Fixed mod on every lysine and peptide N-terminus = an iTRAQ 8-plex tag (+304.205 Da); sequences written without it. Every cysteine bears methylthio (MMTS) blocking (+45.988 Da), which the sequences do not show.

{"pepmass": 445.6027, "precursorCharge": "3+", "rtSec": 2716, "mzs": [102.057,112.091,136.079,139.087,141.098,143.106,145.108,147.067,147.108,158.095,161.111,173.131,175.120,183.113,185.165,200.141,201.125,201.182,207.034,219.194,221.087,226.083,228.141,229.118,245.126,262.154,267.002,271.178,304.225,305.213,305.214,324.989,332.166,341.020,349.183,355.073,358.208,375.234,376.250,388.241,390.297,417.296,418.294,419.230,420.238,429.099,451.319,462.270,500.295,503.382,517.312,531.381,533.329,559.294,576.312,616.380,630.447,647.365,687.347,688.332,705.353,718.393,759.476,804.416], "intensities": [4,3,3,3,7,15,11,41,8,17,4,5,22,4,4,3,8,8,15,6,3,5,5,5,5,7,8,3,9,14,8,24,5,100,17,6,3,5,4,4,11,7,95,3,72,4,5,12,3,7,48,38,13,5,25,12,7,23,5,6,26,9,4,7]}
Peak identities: 175.120 [y1] | 262.154 [y2] | 349.183 [y3] | 462.270 [y4] | 576.312 [y5] | 705.353 [y6] | 804.416 [y7] | 418.294 [b1] | 531.381 [b2] | 630.447 [b3] | 158.095 [y1-17] | 245.126 [y2-17] | 559.294 [y5-17] | 687.347 [y6-18] | 688.332 [y6-17] | 390.297 [a1] | 503.382 [a2] | 102.057 [imm E] | 305.213 [intact tag]
Peptide: LIVENLSSR
Confidence: 99%
Next best: -
Modified residues: only the fixed ones
Molecular formula: C51[13C]7H103N16[15N]O18
Theoretical neutral mass: 1333.7872 Da
Mass error: -0.7 ppm
Bonds covered: 8 of 8
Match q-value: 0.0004
Probable second peptide in the scan: DINAVAASLR, charge 3, m/z 445.27; its peaks: 375.234 [y3] | 517.312 [y5] | 616.380 [y6] | 647.365 [b3]

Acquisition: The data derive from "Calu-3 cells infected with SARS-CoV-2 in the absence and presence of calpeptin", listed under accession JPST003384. organism=Homo sapiens. The protease used was trypsin. These spectra were measured on TripleTOF 5600.